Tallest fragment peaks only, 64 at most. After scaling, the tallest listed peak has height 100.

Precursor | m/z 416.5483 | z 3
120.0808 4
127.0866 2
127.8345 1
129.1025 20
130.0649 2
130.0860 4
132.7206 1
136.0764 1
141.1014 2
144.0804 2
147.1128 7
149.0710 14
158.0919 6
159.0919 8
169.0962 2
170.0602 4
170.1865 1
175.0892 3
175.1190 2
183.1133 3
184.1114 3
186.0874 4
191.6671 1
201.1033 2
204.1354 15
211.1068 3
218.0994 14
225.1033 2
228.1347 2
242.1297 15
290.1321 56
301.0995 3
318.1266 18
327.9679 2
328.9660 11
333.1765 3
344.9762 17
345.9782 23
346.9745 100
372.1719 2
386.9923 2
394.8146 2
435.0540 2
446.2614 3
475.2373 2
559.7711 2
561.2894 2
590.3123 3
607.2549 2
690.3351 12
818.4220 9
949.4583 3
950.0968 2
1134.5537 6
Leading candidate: LNAMKEDLEGK
Chance of being right: 99%
Mass error: +0.3 ppm
Bond coverage: 10 of 10
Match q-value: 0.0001
Protein match: Structural maintenance of chromosomes protein (LOC113499145, A0A7E5W3U5)
Location: 344-354
Measured neutral mass: 1246.623 Da
Residues the ladder does not order: none
Ion assignments: 129.1025 [y1-H2O], 204.1354 [y2], 690.3351 [y6], 818.4220 [y7], 147.1128 [y1], 1134.5537 [y10], 130.0860 [y1-NH3], 446.2614 [y4], 949.4583 [y8], 333.1765 [y3], 211.1068 [b2-NH3], 561.2894 [y5], 228.1347 [b2], 475.2373 [y8++]

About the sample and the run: Species listed for the study: Spodoptera frugiperda and Trichoplusia ni. Sample conditions: strain: High Five; material: cells; extract: tryptic peptides, high pH reversed-phase prefractionated; method: MaxQuant Andromeda peak list, HCD FTMS. Proteins were proteolysed with trypsin. Fragment m/z values are singly charged equivalents where a charge could be assigned, and as recorded otherwise.